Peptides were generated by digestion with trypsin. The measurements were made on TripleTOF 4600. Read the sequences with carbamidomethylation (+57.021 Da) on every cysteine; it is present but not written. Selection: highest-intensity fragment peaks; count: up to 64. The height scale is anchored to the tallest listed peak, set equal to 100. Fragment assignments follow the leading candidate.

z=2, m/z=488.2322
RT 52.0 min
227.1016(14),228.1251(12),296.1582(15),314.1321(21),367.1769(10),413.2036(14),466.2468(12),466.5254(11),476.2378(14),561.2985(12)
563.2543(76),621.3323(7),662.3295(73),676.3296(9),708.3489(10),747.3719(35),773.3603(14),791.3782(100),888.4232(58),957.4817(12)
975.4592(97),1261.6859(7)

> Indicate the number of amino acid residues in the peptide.
Residue count: 8.

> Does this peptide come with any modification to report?
No modifications to list.

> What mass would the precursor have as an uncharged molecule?
974.450 Da, where the mass equals 2 times (m/z − 1.00728).

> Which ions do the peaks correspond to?
  227.1016 PE internal
  314.1321 b3
  413.2036 b4
  563.2543 y4
  662.3295 y5
  773.3603 y6-H2O
  791.3782 y6
  888.4232 y7
  975.4592 precursor

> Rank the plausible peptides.
SPEVSWDR
Certainty: 99%

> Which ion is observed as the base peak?
The peak at m/z 791.3782 belongs to y6, i.e. the last 6 residues (EVSWDR), charge 1+.

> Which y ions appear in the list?
y4, y5, y6 and y7.

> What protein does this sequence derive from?
Cytochrome c oxidase subunit NDUFA4 (ndufa4.L, Q6GQ91), residues 40 to 47.